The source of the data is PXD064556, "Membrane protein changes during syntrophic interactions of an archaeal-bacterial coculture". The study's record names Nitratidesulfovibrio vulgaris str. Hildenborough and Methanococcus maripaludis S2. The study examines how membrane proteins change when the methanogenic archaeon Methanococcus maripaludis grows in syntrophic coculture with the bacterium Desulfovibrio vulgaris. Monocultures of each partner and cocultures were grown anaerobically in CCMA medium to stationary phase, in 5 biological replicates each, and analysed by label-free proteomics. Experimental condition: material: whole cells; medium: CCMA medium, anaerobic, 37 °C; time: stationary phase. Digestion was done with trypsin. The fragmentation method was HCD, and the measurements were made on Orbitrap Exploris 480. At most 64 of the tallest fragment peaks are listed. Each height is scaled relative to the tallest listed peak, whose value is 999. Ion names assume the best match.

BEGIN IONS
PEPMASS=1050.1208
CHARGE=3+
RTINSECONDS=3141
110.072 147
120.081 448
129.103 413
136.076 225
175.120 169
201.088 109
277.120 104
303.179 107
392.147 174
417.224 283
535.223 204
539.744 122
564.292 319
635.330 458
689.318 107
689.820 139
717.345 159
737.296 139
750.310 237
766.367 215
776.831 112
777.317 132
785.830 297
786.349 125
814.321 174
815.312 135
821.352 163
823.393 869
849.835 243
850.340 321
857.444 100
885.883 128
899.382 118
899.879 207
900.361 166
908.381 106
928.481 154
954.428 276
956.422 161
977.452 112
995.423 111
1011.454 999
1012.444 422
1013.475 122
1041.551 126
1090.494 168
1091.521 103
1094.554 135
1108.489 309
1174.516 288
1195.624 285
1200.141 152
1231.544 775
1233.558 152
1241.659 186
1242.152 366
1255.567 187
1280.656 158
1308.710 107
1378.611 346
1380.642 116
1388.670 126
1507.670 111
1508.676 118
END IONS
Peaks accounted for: 175.120 (y1 +R); 303.179 (y2 +Q); 417.224 (y3 +N); 564.292 (y4 +F); 635.330 (y5 +A); 766.367 (y6 +M); 823.393 (y7 +G); 954.428 (y8 +M); 1011.454 (y9 +G); 1174.516 (y10 +Y); 1231.544 (y11 +G); 1378.611 (y12 +F); 1507.670 (y13 +E); 535.223 (b6); 737.296 (b7 +W[Oxidation]); 908.381 (b9 +GN); 1108.489 (b11 +SL); 1255.567 (b12 +F); 750.310 (b14 2+ +ED); 785.830 (b15 2+ +A); 821.352 (b16 2+ +A); 885.883 (b17 2+ +E); 776.831 (b15-H2O 2+); 777.317 (b15-NH3 2+); 201.088 (internal AE); 277.120 (internal FE); 392.147 (internal FED); 110.072 (Imm-H); 120.081 (Imm-F); 136.076 (Imm-Y); 1508.676 (y13 13C)
Sequence: DGHGPAW[Oxidation]GNSLFEDAAEFGYGMGMAFNQR
Probability correct: 95%
Chemical formula: C138H190N38O44S2
Calculated monoisotopic mass: 3147.3240 Da
Mass error: +5.3 ppm
Explained intensity: 60%
Cleavages seen: 20 of 28
Protein's organism: Nitratidesulfovibrio vulgaris
Precursor neutral mass: 3147.341 Da